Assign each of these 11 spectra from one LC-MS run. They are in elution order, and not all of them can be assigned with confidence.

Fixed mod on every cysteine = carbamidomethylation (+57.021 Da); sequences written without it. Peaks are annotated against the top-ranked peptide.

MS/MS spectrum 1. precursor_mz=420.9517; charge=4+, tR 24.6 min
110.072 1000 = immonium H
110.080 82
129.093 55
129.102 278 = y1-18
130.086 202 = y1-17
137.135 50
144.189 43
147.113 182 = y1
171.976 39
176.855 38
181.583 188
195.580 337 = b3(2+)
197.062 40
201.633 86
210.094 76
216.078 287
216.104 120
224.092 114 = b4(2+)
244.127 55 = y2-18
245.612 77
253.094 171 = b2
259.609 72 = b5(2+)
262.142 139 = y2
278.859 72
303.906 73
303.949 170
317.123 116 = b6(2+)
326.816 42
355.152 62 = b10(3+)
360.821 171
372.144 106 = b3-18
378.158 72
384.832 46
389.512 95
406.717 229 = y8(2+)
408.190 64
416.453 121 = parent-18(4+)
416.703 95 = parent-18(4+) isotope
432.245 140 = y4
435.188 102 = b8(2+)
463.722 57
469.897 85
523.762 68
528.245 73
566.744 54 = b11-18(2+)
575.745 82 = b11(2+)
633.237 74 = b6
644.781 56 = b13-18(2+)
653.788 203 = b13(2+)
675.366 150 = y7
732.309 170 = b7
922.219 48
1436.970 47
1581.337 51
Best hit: HDHGADVHHGSVGLDK - confident
Monoisotopic mass: 1679.7764 Da
From protein: Multiple coagulation factor deficiency protein 2 homolog (Mcfd2, Q8K5B2)
Neutral mass: 1679.778 Da
Residues the ladder does not order: H1-D2

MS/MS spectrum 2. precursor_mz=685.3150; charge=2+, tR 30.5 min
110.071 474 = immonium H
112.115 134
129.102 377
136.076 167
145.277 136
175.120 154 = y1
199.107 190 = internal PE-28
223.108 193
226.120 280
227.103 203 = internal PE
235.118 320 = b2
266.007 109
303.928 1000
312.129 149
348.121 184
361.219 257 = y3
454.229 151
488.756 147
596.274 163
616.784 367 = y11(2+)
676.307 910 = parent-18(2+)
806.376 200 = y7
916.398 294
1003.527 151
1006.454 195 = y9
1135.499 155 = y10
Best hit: HPEAEMAQN(+0.98)SVR - probable; alternatively HPEAEMAQ(+0.98)NSVR - unlikely
Monoisotopic mass: 1368.6092 Da
From protein: Junction plakoglobin (Jup, Q02257)
Neutral mass: 1368.615 Da
Residues the ladder does not order: A4-E5, M6-N9, S10-V11

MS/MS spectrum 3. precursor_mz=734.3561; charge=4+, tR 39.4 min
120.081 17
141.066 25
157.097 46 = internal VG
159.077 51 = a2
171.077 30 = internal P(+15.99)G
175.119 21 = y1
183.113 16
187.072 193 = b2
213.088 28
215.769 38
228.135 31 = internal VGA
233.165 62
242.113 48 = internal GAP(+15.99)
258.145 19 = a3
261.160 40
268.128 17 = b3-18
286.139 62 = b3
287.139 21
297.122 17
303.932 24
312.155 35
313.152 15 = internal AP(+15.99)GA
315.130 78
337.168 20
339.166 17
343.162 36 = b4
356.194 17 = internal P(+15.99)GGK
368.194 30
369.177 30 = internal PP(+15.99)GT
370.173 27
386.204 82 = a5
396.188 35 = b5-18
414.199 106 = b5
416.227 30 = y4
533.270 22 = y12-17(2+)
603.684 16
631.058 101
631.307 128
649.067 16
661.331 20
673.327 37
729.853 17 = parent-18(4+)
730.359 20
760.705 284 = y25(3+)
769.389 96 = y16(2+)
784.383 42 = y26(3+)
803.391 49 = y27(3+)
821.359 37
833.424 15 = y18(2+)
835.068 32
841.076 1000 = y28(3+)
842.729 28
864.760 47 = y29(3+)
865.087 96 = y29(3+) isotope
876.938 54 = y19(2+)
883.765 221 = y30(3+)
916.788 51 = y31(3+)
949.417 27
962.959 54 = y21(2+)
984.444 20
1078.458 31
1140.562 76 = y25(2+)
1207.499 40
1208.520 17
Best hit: GEVGAP(+15.99)GAP(+15.99)GGKGDSGAP(+15.99)GERGPP(+15.99)GTAGIP(+15.99)GAR - unlikely
Neutral mass: 2933.395 Da

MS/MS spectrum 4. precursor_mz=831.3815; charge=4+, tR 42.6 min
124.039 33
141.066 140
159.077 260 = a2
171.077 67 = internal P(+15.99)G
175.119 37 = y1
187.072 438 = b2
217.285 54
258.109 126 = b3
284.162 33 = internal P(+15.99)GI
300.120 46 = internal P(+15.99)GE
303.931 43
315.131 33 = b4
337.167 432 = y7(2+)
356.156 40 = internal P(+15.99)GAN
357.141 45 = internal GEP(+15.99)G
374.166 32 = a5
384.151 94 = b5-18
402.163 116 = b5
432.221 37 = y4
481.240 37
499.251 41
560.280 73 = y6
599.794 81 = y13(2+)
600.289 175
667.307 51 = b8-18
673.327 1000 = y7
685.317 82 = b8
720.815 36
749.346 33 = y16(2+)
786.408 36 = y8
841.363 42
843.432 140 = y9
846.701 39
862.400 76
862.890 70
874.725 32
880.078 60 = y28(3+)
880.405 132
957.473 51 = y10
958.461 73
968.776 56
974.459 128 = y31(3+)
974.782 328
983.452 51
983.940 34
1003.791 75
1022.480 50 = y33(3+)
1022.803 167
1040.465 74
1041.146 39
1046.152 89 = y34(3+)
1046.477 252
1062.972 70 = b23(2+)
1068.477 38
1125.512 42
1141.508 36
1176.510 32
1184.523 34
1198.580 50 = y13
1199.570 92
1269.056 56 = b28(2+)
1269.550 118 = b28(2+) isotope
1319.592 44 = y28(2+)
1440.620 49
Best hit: GEAGSP(+15.99)GIP(+15.99)GPKGEDGKDGSP(+15.99)GEP(+15.99)GANGLP(+15.99)GAAGER - unlikely
Neutral mass: 3321.497 Da

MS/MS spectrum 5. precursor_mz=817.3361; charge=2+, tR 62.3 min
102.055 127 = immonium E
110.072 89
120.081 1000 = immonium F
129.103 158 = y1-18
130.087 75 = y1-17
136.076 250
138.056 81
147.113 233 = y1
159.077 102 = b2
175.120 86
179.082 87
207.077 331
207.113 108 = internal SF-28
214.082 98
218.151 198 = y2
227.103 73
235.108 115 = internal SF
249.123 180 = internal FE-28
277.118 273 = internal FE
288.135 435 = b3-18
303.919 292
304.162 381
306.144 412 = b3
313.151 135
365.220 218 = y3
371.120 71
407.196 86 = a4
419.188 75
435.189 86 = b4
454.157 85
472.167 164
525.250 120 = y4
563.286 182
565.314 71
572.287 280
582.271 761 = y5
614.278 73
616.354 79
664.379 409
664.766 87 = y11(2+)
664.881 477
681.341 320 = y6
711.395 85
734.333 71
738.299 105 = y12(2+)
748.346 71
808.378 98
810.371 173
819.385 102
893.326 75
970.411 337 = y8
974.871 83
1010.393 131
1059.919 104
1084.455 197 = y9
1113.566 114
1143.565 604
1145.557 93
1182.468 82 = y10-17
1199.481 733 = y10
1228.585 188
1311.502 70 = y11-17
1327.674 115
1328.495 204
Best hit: ASFEN(+0.98)NCEVGCFAK - probable
Monoisotopic mass: 1632.6548 Da
From protein: Eukaryotic translation initiation factor 6 (Eif6, O55135)
Neutral mass: 1632.658 Da
Residues the ladder does not order: A1-S2, C7-E8

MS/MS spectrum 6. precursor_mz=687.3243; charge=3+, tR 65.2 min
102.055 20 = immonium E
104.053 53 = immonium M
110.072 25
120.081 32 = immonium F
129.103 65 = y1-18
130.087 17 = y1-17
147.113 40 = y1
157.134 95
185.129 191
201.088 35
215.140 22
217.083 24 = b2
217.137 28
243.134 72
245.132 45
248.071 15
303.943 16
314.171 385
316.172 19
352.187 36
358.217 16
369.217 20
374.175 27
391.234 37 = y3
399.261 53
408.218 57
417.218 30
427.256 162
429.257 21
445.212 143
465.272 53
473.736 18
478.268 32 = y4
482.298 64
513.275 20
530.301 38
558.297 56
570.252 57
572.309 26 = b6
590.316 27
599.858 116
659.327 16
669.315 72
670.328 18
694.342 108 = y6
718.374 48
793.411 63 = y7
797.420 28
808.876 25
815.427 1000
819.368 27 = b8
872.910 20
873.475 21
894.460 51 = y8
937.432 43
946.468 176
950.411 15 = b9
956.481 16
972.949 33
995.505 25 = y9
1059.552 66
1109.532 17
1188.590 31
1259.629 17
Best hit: TDGKGISCMNTTVSESPFK via the M+1 peak - probable
Monoisotopic mass: 2057.9398 Da
From protein: Inorganic pyrophosphatase (Ppa1, Q9D819)
Neutral mass: 2058.951 Da (M+1 peak)
Residues the ladder does not order: T1-D2, G3-I6, S7-C8, S14-E15, P17-F18

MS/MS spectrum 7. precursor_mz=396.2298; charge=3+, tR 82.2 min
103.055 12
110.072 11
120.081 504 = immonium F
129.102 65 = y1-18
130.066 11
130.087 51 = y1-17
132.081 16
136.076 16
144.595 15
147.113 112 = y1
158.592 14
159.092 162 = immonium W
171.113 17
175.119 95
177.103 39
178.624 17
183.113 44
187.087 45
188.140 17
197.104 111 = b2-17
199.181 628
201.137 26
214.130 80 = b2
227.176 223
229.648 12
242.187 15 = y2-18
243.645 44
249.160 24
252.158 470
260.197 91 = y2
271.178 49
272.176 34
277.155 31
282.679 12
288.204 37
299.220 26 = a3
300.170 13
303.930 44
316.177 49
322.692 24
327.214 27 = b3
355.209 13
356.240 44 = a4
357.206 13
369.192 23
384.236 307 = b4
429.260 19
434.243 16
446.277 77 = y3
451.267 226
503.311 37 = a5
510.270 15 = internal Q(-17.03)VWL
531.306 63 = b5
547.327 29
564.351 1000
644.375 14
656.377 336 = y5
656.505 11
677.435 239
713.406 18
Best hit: GRLGFQ(-17.03)VWLK - likely
Neutral mass: 1185.668 Da

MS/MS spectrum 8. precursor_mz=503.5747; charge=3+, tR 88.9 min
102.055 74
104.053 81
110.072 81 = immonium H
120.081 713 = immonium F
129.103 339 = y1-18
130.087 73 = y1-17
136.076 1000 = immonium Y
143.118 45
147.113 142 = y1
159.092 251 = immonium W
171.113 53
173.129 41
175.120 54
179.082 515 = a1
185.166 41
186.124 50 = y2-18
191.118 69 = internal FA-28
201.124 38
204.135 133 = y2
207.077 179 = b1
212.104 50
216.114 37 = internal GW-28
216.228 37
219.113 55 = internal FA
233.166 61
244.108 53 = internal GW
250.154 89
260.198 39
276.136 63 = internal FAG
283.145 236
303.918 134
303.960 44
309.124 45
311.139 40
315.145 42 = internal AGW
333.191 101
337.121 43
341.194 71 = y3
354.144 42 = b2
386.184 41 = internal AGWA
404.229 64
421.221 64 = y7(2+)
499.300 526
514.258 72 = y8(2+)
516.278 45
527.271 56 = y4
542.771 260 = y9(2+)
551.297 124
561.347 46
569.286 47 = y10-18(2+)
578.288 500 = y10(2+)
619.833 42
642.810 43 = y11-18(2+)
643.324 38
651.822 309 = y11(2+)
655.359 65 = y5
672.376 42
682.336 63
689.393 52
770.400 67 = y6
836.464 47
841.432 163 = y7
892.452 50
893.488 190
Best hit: (+43.01)-YFAGWADKWHGK - probable
Monoisotopic mass: 1507.6997 Da
From protein: Aldehyde dehydrogenase X, mitochondrial (Aldh1b1, Q9CZS1)
Neutral mass: 1507.702 Da
Residues the ladder does not order: none

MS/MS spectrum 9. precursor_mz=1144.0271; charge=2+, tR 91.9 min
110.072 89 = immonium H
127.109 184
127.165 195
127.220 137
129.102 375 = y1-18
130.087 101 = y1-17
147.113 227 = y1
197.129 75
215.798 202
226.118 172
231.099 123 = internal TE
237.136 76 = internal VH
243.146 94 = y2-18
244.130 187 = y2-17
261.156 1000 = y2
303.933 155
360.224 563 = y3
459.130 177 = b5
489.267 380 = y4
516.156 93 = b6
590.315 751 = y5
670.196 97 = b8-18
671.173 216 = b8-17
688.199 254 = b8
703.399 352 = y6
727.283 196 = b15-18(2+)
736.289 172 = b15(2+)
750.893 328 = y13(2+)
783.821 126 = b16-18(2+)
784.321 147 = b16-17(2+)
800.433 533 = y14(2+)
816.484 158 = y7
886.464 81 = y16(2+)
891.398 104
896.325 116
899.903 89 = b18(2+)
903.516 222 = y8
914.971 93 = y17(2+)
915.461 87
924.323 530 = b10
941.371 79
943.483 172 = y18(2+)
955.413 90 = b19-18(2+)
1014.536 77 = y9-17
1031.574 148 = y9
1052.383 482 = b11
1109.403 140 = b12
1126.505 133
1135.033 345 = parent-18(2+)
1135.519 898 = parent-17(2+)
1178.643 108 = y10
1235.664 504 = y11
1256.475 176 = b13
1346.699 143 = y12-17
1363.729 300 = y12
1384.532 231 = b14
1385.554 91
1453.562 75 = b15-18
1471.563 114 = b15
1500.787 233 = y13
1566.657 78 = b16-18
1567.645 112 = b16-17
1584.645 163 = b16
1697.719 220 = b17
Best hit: CSGN(-17.03)GGGDVHQGFQSLLTEVNK - likely
Neutral mass: 2286.040 Da

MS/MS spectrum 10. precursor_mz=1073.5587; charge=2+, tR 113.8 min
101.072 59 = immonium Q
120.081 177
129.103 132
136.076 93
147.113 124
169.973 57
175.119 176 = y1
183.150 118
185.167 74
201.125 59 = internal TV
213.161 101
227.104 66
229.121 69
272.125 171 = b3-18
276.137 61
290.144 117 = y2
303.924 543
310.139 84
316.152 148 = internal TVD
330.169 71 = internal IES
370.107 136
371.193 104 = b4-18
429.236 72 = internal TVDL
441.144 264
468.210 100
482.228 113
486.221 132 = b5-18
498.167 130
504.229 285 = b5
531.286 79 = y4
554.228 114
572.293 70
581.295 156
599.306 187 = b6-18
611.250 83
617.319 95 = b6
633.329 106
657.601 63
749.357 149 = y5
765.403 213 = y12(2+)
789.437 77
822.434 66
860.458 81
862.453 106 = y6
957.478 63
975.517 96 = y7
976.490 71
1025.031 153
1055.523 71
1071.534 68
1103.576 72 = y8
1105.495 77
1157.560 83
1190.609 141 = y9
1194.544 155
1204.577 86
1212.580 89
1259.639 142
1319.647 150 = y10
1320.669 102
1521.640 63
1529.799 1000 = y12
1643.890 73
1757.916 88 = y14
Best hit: TSTVDLPIESQLLW(+31.99)QLDR - probable
Monoisotopic mass: 2145.0954 Da
From protein: Heat shock 70 kDa protein 4 (Hspa4, Q571M2)
Neutral mass: 2145.103 Da
Residues the ladder does not order: T1-V4, P7-I8, Q15-L16

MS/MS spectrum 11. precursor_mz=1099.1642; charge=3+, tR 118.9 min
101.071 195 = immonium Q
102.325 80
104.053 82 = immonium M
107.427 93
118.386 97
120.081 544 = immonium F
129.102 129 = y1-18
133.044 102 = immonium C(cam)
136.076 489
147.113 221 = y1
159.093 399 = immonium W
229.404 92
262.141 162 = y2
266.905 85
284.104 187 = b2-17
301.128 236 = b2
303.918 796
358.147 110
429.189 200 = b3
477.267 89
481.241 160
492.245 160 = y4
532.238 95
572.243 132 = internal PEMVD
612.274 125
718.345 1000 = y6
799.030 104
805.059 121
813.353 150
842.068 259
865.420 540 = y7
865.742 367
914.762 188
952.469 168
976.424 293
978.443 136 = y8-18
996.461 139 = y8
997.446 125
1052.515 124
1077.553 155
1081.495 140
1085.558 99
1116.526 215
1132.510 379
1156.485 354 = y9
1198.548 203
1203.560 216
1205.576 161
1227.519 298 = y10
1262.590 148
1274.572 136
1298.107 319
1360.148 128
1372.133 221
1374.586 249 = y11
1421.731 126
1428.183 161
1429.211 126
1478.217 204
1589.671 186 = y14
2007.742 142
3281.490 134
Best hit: WNQFTLLGHSFGGCVGGTFACMFPEMVDK via the M+2 peak - probable
Monoisotopic mass: 3292.4603 Da
From protein: Serine hydrolase-like protein (Serhl, Q9EPB5)
Neutral mass: 3294.471 Da (M+2 peak)
Residues the ladder does not order: W1-N2, F4-V15, G16-T18, P24-E25, M26-V27

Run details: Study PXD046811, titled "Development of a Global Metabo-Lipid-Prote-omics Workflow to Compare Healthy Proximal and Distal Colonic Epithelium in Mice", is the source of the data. Sample from Mus musculus. Conditions of this sample: genotype: wild type; health: healthy. The sample was digested using trypsin. Fragmentation was carried out by HCD, with Q Exactive HF-X as the instrument.